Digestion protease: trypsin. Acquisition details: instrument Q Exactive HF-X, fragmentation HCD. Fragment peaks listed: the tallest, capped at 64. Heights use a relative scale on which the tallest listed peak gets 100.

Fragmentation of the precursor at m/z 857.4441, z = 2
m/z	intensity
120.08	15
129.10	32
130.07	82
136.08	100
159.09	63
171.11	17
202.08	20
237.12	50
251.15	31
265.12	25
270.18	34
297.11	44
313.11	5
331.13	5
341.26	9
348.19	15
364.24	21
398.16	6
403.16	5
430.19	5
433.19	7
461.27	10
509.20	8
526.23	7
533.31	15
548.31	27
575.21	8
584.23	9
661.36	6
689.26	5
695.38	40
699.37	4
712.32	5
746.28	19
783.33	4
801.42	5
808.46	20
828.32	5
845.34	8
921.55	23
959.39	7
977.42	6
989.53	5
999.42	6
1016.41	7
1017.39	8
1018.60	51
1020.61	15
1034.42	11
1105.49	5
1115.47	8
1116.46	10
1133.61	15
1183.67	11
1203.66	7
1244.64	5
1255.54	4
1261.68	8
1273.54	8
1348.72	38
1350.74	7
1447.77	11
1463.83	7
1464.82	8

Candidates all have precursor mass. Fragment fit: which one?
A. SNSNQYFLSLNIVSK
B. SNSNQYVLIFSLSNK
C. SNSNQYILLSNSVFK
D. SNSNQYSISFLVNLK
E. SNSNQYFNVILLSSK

SNSNQYVLIFSLSNK, listed as B. b and y ions with a match: 4 for A, 10 for B, 4 for C, 4 for D and 4 for E.

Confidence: confident
Interpreted peaks: immonium F = 120.08 | y1-H2O = 129.10 | immonium Y = 136.08 | b2 = 202.08 | y3 = 348.19 | b4 = 403.16 | y4 = 461.27 | y5 = 548.31 | y6 = 695.38 | y7 = 808.46 | y8 = 921.55 | y9 = 1020.61 | y10 = 1183.67